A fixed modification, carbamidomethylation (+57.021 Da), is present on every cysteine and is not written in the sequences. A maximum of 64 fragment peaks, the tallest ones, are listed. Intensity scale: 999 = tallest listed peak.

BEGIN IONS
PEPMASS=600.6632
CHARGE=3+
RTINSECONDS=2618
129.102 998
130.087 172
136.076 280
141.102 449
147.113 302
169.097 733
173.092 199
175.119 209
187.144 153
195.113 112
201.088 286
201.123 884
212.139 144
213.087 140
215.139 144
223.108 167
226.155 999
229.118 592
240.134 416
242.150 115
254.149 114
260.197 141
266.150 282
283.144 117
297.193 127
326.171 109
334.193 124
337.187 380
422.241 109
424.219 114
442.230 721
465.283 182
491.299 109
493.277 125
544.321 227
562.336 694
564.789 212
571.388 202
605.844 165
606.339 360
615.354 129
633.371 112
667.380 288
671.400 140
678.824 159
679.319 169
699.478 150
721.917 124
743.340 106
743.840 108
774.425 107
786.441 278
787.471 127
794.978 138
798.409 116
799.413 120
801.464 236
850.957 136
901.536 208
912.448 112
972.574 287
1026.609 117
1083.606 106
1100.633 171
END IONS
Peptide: VEETIQQASDKPTLLK
Estimated confidence: high
PTMs: none
Molecular formula: C78H134N20O28
Theoretical neutral mass: 1798.9676 Da
Intensity explained: 39%
Cleavages seen: 11 of 15
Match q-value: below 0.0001
Protein: Uncharacterized protein (Esi_0289_0008, D7FV53)
Protein positions: 187-202
Species: Ectocarpus siliculosus
Neutral mass: 1798.968 Da
Annotation: 147.113 (y1) | 260.197 (y2) | 187.144 (y3++) | 571.388 (y5) | 699.478 (y6) | 901.536 (y8) | 972.574 (y9) | 1100.633 (y10) | 721.917 (y13++) | 786.441 (y14++) | 850.957 (y15++) | 229.118 (b2) | 129.102 (y1-H2O) | 130.087 (y1-NH3) | 1083.606 (y10-NH3) | 605.844 (y11-H2O++) | 606.339 (y11-NH3++) | 201.123 (a2) | 442.230 (int(DKPT))

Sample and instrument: The specimen is from Ectocarpus siliculosus. The sample: strain: Ec32; material: histones from isolated nuclei; extract: acid-extracted histones, SDS-PAGE gel band, protease digest. Enzyme: trypsin. Precursors were fragmented using HCD; instrument: Q Exactive HF-X.